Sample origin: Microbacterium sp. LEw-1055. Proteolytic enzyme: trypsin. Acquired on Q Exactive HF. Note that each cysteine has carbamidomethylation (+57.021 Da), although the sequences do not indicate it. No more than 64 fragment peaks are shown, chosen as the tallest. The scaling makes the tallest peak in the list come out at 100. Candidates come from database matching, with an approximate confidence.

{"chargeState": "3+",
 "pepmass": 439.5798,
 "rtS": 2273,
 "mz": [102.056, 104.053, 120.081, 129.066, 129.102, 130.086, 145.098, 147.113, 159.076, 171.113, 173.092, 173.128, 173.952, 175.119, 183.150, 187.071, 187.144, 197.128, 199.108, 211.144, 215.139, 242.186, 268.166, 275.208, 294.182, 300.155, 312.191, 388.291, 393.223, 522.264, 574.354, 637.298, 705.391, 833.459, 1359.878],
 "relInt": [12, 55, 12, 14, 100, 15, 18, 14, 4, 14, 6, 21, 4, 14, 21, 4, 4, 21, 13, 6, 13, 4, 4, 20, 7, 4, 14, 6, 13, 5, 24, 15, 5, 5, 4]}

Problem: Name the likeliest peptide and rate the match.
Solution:
* TPLTAGAMGEIKK: confident

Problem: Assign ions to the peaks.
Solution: 147.113: y1, 275.208: y2, 388.291: y3, 574.354: y5, 705.391: y6, 833.459: y8, 199.108: b2, 312.191: b3, 129.102: y1-H2O, 130.086: y1-NH3, 294.182: b3-H2O, 171.113: a2, 300.155: internal GEI, 102.056: E immonium, 104.053: M immonium

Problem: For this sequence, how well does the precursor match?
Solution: The mass error is +0.5 ppm, as the calculated m/z is 439.5796.

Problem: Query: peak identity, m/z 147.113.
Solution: m/z 147.113 corresponds to y1, i.e. the last residue (K), charge 1+.

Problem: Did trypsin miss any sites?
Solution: The missed-cleavage count is 1, with no cut after K12.